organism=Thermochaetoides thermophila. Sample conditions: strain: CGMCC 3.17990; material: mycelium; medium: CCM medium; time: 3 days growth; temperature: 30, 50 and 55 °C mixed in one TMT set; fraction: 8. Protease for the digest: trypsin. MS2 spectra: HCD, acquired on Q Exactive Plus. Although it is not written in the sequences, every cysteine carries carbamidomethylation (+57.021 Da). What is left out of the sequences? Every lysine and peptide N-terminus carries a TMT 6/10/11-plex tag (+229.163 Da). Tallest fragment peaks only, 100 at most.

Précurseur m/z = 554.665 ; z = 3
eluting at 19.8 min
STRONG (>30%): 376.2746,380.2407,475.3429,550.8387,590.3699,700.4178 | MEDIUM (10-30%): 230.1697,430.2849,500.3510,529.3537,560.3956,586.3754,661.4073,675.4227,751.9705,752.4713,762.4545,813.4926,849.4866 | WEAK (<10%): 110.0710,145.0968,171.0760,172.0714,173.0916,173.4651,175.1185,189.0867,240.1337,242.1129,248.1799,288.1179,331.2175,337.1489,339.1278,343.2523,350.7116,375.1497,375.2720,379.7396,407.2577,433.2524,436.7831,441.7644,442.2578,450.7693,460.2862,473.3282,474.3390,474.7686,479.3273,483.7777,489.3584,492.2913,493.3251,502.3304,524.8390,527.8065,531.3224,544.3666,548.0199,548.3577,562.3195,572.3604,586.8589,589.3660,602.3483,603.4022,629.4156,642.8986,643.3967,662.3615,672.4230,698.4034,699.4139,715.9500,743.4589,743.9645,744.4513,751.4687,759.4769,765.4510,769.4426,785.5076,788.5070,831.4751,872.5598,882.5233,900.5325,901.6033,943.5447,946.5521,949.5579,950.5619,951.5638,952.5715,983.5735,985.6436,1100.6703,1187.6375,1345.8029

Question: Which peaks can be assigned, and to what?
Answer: y1 (376.27) | y2 (475.34) | y3 (590.37) | y4 (661.41) | y5 (762.45) | y6 (849.49) | b1 (331.22) | b2 (430.28) | b3 (529.35) | b4 (586.38) | b5 (700.42) | b7 (900.53) | b10 (1187.64) | y3-H2O (572.36) | y4-H2O (643.40) | y5-H2O (744.45) | y6-H2O (831.48) | b7-H2O (882.52) | b8-H2O (983.57) | a5 (672.42) | int. TA-CO (145.10) | int. ST-H2O (171.08) | int. GN (172.07) | int. TA (173.09) | int. ST (189.09) | int. TAD (288.12) | int. STAD (375.15) | intact tag (230.17)

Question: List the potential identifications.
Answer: TVVGNISTADVK 99%

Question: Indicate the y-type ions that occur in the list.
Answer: y1, y2, y3, y4, y5 and y6.

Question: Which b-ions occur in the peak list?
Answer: b1, b2, b3, b4, b5, b7 and b10.

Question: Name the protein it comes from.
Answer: CBS domain-containing protein (CTHT_0048910, G0SB51, Chaetomium thermophilum), residues 342 to 353.